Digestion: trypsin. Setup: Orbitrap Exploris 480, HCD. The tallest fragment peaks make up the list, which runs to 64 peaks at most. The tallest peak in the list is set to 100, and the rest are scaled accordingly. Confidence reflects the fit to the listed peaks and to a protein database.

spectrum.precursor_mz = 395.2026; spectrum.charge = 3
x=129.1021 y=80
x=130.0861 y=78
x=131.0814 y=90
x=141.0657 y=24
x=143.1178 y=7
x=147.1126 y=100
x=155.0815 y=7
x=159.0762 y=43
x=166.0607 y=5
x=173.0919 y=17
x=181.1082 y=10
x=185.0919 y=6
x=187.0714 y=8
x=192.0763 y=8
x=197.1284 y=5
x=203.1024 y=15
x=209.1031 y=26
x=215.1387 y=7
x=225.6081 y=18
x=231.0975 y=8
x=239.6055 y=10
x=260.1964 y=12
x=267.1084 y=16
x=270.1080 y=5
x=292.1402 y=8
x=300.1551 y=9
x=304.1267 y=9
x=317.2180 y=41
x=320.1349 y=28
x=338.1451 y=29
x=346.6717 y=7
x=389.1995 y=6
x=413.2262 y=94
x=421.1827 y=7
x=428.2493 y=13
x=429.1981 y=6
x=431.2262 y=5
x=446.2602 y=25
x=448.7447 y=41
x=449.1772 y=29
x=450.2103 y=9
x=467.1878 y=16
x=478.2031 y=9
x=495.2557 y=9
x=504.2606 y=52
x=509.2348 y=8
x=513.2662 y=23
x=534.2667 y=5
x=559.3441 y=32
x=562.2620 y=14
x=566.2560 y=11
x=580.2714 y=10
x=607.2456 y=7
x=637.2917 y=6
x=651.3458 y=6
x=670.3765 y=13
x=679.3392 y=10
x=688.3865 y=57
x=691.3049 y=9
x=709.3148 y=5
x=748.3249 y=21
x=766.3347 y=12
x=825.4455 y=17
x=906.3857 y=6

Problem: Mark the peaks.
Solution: 147.1126 y1 +K | 260.1964 y2 +L | 317.2180 y3 +G | 446.2602 y4 +E | 559.3441 y5 +L | 688.3865 y6 +E | 825.4455 y7 +H | 413.2262 y7^2 | 448.7447 y8^2 +A | 513.2662 y9^2 +E | 159.0762 b2 +GT | 129.1021 y1-18 | 130.0861 y1-17 | 428.2493 y4-18 | 670.3765 y6-18 | 504.2606 y9-18^2 | 141.0657 b2-18 | 270.1080 b3-18 | 478.2031 b5-18 | 239.6055 b5-18^2 | 607.2456 b6-18 | 304.1267 b6-18^2 | 906.3857 b9-18 | 131.0814 a2 | 389.1995 parent-18^3 | 181.1082 int. AH-28 | 187.0714 int. EG | 203.1024 int. TE-28 | 209.1031 int. AH | 231.0975 int. TE | 267.1084 int. HE | 300.1551 int. LEG | 320.1349 int. EAH-18 | 338.1451 int. EAH | 429.1981 int. ELEG | 467.1878 int. EAHE | 509.2348 int. HELE

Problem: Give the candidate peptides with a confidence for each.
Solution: GTEAHELEGLK
ID confidence: 99%

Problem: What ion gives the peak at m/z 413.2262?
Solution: For m/z 413.2262, the assignment is y7^2: the last 7 residues (HELEGLK), charge 2+.

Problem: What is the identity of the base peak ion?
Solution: m/z 147.1126: y1, the last residue (K), charge 1+.